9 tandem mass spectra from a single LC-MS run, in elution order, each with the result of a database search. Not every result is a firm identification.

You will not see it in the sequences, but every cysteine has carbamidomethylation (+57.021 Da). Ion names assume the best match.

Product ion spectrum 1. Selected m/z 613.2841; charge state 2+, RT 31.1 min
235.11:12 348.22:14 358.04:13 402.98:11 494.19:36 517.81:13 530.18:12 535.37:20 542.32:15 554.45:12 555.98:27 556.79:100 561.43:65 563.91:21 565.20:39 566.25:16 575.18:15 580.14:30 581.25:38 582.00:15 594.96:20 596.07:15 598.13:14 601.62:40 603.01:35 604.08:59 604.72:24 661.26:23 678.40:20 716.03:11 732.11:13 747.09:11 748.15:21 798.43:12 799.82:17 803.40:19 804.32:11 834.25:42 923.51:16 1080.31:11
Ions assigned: 604.08 (parent-H2O(2+)); 565.20 (y5); 494.19 (y4); 661.26 (b6); 563.91 (y10(2+)); 535.37 (y9(2+)); 678.40 (y6); 803.40 (b8); 566.25 (y5 isotope); 530.18 (b5-H2O); 804.32 (b8 isotope)
Putative peptide: VGM[Oxidation]DELAAEM[Oxidation]K, probability 99%

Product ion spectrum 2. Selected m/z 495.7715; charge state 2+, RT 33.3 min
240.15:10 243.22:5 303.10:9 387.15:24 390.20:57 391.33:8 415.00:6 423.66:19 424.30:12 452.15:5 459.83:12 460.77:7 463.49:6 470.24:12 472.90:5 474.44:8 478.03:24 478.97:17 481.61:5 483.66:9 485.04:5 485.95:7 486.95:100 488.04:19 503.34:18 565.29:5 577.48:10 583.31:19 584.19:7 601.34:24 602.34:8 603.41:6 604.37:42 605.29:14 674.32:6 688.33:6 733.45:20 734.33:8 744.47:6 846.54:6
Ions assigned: 486.95 (parent-H2O(2+)); 390.20 (y3); 604.37 (y5); 387.15 (b4); 601.34 (b6); 733.45 (y6); 423.66 (y7(2+)); 583.31 (b6-H2O); 503.34 (y4); 605.29 (y5 isotope); 470.24 (b5-H2O); 240.15 (b3-H2O); 303.10 (y2); 602.34 (b6 isotope); 391.33 (y3 isotope); 734.33 (y6 isotope); 584.19 (b6-H2O isotope); 688.33 (b7); 846.54 (y7)
Putative peptide: GSLETLSQR, probability 99%

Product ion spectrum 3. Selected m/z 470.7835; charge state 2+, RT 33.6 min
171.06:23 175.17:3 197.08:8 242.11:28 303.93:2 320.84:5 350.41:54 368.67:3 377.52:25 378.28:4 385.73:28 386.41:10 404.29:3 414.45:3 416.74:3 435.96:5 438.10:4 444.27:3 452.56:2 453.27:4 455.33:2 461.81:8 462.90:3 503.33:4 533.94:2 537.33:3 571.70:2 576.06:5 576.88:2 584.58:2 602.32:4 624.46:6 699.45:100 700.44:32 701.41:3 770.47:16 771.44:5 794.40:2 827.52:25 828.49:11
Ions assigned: 699.45 (y7); 350.41 (y7(2+)); 700.44 (y7 isotope); 385.73 (y8(2+)); 242.11 (b3); 827.52 (y9); 171.06 (b2); 770.47 (y8); 828.49 (y9 isotope); 461.81 (parent-H2O(2+)); 771.44 (y8 isotope); 503.33 (y5); 602.32 (y6); 537.33 (b6); 404.29 (y4); 794.40 (b9)
Putative peptide: IGAPVVEGAK, probability 99%

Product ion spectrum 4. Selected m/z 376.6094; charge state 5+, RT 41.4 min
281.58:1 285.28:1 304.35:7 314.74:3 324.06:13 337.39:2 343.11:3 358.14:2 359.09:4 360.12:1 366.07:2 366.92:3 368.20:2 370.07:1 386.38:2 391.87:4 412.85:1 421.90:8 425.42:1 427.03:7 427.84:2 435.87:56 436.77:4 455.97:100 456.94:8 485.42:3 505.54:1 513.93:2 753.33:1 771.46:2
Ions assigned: 455.97 (y8(2+)); 435.87 (b8(2+)); 421.90 (y12-H2O(3+) or y12-NH3(3+)); 304.35 (y8(3+)); 391.87 (y6(2+)); 485.42 (b9(2+)); 386.38 (b7(2+)); 513.93 (b10(2+)); 771.46 (b7)
Putative peptide: LTRVEGDVVGAYLHGHR, probability 90%

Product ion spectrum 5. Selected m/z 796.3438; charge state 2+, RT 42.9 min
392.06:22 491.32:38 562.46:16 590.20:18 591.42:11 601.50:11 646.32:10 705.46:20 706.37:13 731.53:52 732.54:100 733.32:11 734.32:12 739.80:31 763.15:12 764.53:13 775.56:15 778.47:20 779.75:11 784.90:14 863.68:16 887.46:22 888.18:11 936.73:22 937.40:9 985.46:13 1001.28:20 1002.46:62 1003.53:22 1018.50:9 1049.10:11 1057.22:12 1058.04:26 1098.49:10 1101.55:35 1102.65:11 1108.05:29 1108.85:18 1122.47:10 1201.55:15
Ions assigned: 1002.46 (y8); 491.32 (b4); 1101.55 (y9); 887.46 (y7); 1003.53 (y8 isotope); 392.06 (b3); 705.46 (b6); 590.20 (b5); 985.46 (y8-NH3); 1102.65 (y9 isotope)
Putative peptide: M[Oxidation]DEVVDGDYQNYK, probability 90%

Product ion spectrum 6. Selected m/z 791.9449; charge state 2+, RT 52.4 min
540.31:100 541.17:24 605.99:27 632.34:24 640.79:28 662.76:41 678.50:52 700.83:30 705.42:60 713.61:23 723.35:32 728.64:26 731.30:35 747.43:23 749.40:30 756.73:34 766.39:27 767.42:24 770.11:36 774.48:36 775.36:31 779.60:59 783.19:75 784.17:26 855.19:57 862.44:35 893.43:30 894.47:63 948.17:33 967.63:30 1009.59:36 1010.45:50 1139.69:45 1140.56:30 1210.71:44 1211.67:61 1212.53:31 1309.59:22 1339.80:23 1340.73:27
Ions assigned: 783.19 (parent-H2O(2+)); 1010.45 (b9); 1139.69 (b10); 1210.71 (y11); 1140.56 (b10 isotope); 605.99 (y11(2+)); 766.39 (b7-NH3); 1339.80 (b12)
Putative peptide: MQLPAELRAEVTPK, probability 99%

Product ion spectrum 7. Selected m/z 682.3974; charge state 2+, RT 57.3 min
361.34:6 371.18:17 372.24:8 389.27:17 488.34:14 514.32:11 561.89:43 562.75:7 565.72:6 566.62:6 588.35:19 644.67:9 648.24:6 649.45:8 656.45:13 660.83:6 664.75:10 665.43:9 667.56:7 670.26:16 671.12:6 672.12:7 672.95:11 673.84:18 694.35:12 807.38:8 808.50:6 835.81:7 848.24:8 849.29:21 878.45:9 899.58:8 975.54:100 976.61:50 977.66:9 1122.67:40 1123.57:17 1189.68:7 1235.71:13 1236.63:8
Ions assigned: 975.54 (y8); 976.61 (y8 isotope); 561.89 (y9(2+)); 1122.67 (y9); 389.27 (b3); 371.18 (b3-H2O); 1123.57 (y9 isotope); 488.34 (y8(2+)); 1235.71 (y10); 694.35 (y5); 514.32 (y4-NH3); 878.45 (y7); 1236.63 (y10 isotope); 807.38 (y6); 1189.68 (b10); 361.34 (a3)
Putative peptide: KLFPALYQLDR, probability 99%

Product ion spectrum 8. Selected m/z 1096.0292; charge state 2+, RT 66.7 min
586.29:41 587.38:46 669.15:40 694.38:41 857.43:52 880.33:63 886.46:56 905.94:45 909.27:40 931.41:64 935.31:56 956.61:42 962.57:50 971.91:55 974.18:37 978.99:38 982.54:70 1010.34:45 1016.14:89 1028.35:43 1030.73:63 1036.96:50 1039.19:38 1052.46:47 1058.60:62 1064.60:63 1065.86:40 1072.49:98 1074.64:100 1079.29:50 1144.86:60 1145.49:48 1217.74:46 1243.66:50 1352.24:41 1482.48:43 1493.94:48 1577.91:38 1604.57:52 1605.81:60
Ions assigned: 1605.81 (b15); 857.43 (y8); 1243.66 (y12); 587.38 (b5); 586.29 (y5); 909.27 (y17(2+))
Putative peptide: TCILVDDMVDTAGTLCHAAK, probability 90%

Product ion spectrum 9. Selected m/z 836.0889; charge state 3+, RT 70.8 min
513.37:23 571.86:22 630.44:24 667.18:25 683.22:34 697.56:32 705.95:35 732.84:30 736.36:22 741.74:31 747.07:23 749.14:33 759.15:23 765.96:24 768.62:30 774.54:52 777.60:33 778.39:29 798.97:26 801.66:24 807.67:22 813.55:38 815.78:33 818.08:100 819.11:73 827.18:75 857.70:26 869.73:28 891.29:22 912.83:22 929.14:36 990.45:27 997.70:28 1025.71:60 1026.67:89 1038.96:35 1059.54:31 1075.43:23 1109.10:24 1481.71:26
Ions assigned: 1025.71 (y10); 1038.96 (b19(2+)); 705.95 (b12(2+)); 741.74 (b13(2+)); 857.70 (y8); 1481.71 (b13); 630.44 (y6); 513.37 (y10(2+))
Putative peptide: ASYSMEFSKYSEAPANIAEAIVK, probability 60%

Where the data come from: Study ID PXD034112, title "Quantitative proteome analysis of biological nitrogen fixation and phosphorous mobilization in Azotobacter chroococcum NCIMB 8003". Recorded for this sample: organism: Azotobacter chroococcum; strain: NCIMB 8003; material: cells. Cleavage enzyme: trypsin. Acquisition: CID on Orbitrap Fusion. Fragment masses are of low resolution, good to about 0.5 m/z.